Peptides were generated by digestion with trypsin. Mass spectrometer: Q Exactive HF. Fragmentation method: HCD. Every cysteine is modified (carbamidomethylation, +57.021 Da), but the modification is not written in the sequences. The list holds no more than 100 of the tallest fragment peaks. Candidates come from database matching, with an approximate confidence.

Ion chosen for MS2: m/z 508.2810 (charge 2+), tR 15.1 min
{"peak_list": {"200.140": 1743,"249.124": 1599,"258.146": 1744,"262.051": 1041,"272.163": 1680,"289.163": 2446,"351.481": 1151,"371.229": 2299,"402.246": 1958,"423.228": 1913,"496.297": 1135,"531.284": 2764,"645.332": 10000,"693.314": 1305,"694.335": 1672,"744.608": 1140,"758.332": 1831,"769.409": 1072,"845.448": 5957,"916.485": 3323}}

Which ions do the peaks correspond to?
y2 +NR: 289.163
y3 +L: 402.246
y4 +E: 531.284
y5 +N: 645.332
y6 +K(+72.02): 845.448
y6²⁺: 423.228
y7 +A: 916.485
b3 +VAK(+72.02): 371.229
internal AK(+72.02): 272.163

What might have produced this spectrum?
VAK(+72.02)NELNR (strong)

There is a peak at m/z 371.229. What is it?
That peak, m/z 371.229, is b3: the first 3 residues (VAK), charge 1+.

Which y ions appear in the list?
y2, y3, y4, y5, y6 and y7.

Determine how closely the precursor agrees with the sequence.
That is an error of +1.6 ppm, since the calculated m/z is 508.2802.

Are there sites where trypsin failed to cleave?
Count: 0.